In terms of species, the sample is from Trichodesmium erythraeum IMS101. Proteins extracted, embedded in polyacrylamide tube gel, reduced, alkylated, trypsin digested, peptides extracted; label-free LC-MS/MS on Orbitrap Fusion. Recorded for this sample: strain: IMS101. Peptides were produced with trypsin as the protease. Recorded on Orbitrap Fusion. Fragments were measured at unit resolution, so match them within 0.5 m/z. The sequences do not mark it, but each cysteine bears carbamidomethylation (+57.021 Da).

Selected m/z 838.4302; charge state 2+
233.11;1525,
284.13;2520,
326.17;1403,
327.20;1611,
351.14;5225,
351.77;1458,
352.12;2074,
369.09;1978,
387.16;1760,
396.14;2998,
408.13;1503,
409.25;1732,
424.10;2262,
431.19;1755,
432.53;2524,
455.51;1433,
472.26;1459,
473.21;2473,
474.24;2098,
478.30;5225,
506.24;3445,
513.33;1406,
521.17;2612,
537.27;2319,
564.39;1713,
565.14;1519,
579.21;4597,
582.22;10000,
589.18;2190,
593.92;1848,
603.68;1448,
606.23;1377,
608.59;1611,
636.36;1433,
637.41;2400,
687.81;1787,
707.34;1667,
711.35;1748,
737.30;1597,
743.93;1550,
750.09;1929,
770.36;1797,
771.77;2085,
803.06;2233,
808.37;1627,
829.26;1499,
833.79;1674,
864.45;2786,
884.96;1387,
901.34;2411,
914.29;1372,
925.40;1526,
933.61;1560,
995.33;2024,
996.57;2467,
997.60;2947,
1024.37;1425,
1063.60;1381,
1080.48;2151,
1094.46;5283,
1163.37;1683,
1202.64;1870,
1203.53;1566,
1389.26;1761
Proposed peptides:
1. [Gln->pyro-Glu]-QVANWVMGDITAFLK - fairly high, 90%
Molecular formula: C78H118N18O21S
Explained intensity: 27%
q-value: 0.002
Organism: Trichodesmium erythraeum
Stretches of unproven order: Q1-N4, G8-I10, A12-K15
Fragment assignments: 396.14 b4, 478.30 y4, 565.14 b5-NH3, 579.21 y5, 582.22 b5, 829.26 precursor-H2O^2, 864.45 y8, 995.33 y9, 1080.48 b10-NH3, 1094.46 y10